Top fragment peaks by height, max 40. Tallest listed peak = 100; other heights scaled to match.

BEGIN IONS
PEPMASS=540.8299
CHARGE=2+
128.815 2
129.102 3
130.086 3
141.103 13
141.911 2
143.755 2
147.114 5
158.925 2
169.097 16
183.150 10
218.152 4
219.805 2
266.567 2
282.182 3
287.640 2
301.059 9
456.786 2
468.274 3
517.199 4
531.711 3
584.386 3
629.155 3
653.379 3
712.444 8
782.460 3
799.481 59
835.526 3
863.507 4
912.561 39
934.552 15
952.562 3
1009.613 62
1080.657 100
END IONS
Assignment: APISQRPIAK
Posterior probability: 0.99
Bonds covered: 8 of 9
Organism: Trichoplusia ni
Neutral mass: 1079.645 Da
Order not shown by the fragments: P7-I8
Fragment assignments: {"129.102": "y1-H2O", "130.086": "y1-NH3", "141.103": "a2", "147.114": "y1", "169.097": "b2", "218.152": "y2", "282.182": "b3", "456.786": "y8^2", "584.386": "y5", "653.379": "b6", "712.444": "y6", "782.460": "y7-NH3", "799.481": "y7", "863.507": "b8", "912.561": "y8", "934.552": "b9", "1009.613": "y9", "1080.657": "p"}

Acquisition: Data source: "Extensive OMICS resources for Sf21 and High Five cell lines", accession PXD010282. Species listed for the study: Spodoptera frugiperda and Trichoplusia ni. The sample: strain: High Five; material: cells; extract: tryptic peptides, high pH reversed-phase prefractionated; method: MaxQuant Andromeda peak list, HCD FTMS. Digest: trypsin. Fragment peaks have been charge-reduced to 1+ wherever their charge could be determined.